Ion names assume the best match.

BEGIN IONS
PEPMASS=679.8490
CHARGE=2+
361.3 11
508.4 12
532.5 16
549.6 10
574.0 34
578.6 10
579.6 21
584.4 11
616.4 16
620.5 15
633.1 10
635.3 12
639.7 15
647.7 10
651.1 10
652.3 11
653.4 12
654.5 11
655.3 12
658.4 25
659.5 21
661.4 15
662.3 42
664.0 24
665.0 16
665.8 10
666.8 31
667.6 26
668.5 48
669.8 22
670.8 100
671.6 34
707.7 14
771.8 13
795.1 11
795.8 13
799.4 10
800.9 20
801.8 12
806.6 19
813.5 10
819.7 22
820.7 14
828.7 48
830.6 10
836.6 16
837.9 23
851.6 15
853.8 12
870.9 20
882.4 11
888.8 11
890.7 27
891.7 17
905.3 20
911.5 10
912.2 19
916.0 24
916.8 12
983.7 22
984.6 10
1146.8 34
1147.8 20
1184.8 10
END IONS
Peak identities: 361.3 [y2 +WR], 508.4 [y3 +F], 579.6 [y4 +A], 707.7 [y5 +Q], 836.6 [y6 +E], 983.7 [y7 +F], 1146.8 [y8 +Y], 574.0 [y8 2+], 652.3 [b5], 851.6 [b7 +QA], 1184.8 [b9 +FW], 670.8 [precursor-H2O 2+], 984.6 [y7 13C], 1147.8 [y8 13C]
Sequences that fit: {"VLYFEQAFWR": "99%"}
Formula: C68H91N15O15
Precursor error: +1.1 ppm
Share of listed intensity explained: 27%
Cleavages seen: 8 of 9
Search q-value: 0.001
Neutral mass: 1357.683 Da

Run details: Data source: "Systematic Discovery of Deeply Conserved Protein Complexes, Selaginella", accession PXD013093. The sample was obtained from Selaginella moellendorffii. Sample conditions: run type: fraction series; material: green tissue; extract: native protein extract, size exclusion chromatography; fraction: SEC fraction 20. Proteins were subjected to digestion with trypsin. The peptides were measured on Orbitrap Fusion Lumos. Low-resolution MS/MS; allow 0.5 m/z on fragment masses.